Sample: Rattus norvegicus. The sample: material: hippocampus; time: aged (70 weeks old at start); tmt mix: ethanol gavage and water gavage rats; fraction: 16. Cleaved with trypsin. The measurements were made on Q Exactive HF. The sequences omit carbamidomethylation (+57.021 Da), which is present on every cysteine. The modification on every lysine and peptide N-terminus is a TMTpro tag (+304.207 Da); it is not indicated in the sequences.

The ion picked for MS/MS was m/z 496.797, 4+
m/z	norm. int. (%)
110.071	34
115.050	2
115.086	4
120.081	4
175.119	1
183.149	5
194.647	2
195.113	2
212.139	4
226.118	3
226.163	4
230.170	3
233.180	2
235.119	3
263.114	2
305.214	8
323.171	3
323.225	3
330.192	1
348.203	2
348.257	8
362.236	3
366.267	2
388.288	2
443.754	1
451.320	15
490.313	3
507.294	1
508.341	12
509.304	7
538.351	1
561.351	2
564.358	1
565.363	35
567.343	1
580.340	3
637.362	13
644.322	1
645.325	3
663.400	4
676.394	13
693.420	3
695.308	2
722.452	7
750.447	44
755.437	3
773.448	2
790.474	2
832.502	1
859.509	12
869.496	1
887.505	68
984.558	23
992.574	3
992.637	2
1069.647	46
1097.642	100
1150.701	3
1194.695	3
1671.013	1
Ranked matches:
1. GFAGLHPIPPQGGK	99%
Calculated mass: 1983.1551 Da
Ion assignments: 451.320 y1 | 226.163 y1(2+) | 508.341 y2 | 565.363 y3 | 693.420 y4 | 790.474 y5 | 362.236 b1 | 509.304 b2 | 580.340 b3 | 637.362 b4 | 750.447 b5 | 887.505 b6 | 984.558 b7 | 1097.642 b8 | 1194.695 b9 | 676.394 y4-17 | 773.448 y5-17 | 869.496 b6-18 | 722.452 a5 | 859.509 a6 | 1069.647 a8 | 115.050 internal GG | 195.113 internal PP | 226.118 internal PQ | 235.119 internal HP | 323.171 internal PPQ | 348.203 internal LHP | 110.071 immonium H | 120.081 immonium F | 305.214 tag ion